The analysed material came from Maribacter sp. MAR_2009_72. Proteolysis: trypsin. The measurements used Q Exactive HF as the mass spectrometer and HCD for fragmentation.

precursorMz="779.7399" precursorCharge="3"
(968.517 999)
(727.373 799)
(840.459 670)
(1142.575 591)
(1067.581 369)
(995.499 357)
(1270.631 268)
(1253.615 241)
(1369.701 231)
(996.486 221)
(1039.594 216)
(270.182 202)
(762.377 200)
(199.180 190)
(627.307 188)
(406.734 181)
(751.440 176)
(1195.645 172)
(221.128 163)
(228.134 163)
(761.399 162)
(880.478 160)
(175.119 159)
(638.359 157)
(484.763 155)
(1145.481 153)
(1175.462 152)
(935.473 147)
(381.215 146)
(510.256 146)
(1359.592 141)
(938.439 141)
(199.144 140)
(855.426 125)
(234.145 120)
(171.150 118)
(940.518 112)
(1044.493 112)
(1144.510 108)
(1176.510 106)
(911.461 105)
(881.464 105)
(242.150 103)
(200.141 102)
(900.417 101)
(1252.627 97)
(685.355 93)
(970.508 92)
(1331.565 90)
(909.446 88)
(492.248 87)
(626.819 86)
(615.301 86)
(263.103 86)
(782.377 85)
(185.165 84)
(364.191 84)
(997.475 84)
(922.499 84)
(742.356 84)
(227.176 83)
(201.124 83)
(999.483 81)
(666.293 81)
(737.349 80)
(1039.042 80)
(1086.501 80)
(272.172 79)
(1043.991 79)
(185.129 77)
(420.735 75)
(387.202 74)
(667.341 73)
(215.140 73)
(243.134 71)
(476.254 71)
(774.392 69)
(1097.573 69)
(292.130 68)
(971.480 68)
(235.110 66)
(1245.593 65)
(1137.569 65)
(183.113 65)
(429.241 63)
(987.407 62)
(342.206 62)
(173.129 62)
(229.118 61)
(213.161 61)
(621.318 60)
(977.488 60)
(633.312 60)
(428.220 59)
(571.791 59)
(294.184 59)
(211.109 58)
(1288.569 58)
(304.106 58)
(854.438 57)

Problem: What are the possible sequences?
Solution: IIRDNDLQVQFDELKEFSK, 0.99

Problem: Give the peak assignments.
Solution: 199.180 -> a(2), 200.141 -> internal-QV-CO, 201.124 -> internal-DL-CO, 215.140 -> internal-EL-CO, 227.176 -> b(2), 228.134 -> internal-QV, 229.118 -> internal-DL, 234.145 -> y(2), 235.110 -> internal-FS, 242.150 -> internal-LQ, 243.134 -> internal-EL, 263.103 -> internal-FD, 364.191 -> b(6)(2+), 381.215 -> y(3), 420.735 -> b(7)(2+), 476.254 -> b(8)-NH3(2+), 484.763 -> b(8)(2+), 492.248 -> y(4)-H2O, 510.256 -> y(4), 571.791 -> y(9)(2+), 626.819 -> y(10)-H2O(2+), 627.307 -> y(10)-NH3(2+), 685.355 -> y(11)(2+), 727.373 -> b(6), 751.440 -> y(6), 840.459 -> b(7), 854.438 -> y(14)-H2O(2+), 880.478 -> y(7), 911.461 -> y(15)-H2O(2+), 940.518 -> a(8), 968.517 -> b(8), 977.488 -> y(8)-H2O, 995.499 -> y(8), 1039.594 -> a(9), 1067.581 -> b(9), 1142.575 -> y(9), 1195.645 -> b(10), 1252.627 -> y(10)-H2O, 1253.615 -> y(10)-NH3, 1270.631 -> y(10), 1369.701 -> y(11)

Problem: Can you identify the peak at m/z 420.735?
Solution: m/z 420.735 is identified as b(7)(2+), representing the first 7 residues (IIRDNDL), charge 2+.

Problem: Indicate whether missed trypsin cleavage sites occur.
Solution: 2: after R3 and K15.

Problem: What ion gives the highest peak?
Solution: m/z 968.517 corresponds to b(8), i.e. the first 8 residues (IIRDNDLQ), charge 1+.

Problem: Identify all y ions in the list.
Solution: y2, y3, y4, y6, y7, y8, y9, y10 and y11.